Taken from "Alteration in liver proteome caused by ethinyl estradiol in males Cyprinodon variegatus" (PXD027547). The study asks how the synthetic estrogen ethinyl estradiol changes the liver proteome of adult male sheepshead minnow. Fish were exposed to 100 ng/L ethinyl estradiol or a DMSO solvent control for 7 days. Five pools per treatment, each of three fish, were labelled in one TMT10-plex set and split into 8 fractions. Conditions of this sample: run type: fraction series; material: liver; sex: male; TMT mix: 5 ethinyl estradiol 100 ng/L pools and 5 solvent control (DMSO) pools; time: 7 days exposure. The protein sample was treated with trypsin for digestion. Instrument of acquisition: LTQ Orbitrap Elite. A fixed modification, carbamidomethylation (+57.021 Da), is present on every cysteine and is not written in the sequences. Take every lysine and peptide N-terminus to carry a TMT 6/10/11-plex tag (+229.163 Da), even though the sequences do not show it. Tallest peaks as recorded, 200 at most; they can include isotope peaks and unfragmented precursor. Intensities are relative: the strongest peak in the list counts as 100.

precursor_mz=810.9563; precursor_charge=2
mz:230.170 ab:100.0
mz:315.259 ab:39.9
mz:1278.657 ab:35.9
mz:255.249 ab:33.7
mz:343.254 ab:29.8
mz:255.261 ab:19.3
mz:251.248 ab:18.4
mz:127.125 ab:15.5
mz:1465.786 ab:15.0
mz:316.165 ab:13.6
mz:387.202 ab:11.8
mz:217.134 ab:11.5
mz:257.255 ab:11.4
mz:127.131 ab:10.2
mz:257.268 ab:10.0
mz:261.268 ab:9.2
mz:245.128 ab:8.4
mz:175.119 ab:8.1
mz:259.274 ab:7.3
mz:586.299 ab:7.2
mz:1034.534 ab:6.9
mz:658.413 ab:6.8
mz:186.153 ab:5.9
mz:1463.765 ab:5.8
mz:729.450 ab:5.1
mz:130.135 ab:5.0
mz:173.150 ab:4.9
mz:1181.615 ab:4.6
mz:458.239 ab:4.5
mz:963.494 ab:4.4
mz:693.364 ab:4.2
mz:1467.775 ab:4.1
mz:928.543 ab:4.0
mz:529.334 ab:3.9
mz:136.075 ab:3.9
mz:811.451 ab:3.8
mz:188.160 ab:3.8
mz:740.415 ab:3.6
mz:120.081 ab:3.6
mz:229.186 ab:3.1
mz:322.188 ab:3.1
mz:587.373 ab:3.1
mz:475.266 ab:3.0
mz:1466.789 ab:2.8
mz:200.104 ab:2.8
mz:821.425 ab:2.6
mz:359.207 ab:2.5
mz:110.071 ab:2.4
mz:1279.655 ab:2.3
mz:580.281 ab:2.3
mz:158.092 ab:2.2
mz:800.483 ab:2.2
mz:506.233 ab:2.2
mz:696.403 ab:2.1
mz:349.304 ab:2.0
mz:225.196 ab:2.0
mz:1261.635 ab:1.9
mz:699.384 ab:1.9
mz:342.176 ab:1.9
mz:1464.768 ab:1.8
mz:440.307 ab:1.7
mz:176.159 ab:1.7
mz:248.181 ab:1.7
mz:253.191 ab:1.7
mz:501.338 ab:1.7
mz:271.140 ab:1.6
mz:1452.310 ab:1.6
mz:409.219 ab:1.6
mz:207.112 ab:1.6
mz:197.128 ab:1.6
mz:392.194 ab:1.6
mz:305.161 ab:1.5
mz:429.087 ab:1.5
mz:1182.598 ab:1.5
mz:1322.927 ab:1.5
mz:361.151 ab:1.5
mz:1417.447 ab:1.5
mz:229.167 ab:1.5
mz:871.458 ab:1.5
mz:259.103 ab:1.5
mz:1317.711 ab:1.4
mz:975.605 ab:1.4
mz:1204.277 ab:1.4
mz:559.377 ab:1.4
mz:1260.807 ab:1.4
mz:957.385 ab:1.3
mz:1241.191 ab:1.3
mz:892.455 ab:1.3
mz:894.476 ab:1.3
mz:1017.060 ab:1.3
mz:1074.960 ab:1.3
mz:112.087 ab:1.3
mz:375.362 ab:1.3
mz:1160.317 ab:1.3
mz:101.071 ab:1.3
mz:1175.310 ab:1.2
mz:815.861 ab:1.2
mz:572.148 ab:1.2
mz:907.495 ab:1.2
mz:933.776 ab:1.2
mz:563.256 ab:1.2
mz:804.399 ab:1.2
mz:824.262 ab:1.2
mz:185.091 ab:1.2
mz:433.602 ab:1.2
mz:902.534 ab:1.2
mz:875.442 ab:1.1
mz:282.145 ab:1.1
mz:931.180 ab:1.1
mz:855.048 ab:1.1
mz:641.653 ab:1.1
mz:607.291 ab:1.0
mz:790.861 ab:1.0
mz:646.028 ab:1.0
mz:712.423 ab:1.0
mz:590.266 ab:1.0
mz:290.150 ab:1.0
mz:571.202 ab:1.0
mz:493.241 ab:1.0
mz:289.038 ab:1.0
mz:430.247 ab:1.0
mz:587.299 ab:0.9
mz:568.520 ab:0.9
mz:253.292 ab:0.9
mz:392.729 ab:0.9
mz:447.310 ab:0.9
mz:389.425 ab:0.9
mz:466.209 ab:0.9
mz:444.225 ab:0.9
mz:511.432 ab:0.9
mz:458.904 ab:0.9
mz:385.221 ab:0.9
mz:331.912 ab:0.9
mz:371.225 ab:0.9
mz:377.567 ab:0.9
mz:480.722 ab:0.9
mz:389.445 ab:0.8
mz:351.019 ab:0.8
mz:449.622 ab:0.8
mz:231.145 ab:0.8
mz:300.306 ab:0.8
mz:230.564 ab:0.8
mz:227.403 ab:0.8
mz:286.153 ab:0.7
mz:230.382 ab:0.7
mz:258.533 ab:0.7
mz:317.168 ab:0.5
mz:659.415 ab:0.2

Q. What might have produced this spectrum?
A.
1. LPFAAAQIGNSFR	high

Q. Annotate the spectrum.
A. 101.071: imm Q, 112.087: imm R-NH3, 120.081: imm F, 127.125: tag reporter, 127.131: tag reporter, 130.135: tag reporter, 158.092: y1-NH3+, 175.119: y1+, 230.170: whole tag, 259.103: internal-GNS, 271.140: internal-AAQ, 290.150: internal-FAA, 305.161: y2-NH3+, 315.259: a1+, 316.165: internal-PFA, 317.168: internal-PFA M+1, 322.188: y2+, 342.176: internal-AAAQ, 343.254: b1+, 387.202: internal-PFAA, 392.194: y3-NH3+, 409.219: y3+, 440.307: b2+, 458.239: internal-PFAAA, 506.233: y4-NH3+, 559.377: a3+, 563.256: y5-NH3+, 580.281: y5+, 586.299: internal-PFAAAQ, 587.299: internal-PFAAAQ M+1, 587.373: b3+, 658.413: b4+, 659.415: b4+ M+1, 693.364: y6+, 729.450: b5+, 800.483: b6+, 804.399: y7-NH3+, 821.425: y7+, 875.442: y8-NH3+, 892.455: y8+, 928.543: b7+, 963.494: y9+, 1034.534: y10+, 1181.615: y11+, 1261.635: y12-NH3+, 1278.657: y12+, 1279.655: y12+ M+1

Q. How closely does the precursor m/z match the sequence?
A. Using the theoretical m/z of 810.9566, one obtains an error of -0.4 ppm.

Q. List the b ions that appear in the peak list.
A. b1, b2, b3, b4, b5, b6 and b7.

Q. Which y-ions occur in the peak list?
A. y1, y2, y3, y5, y6, y7, y8, y9, y10, y11 and y12.

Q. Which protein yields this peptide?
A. Glycine--tRNA ligase (A0A3Q2CK21), residues 331 to 343.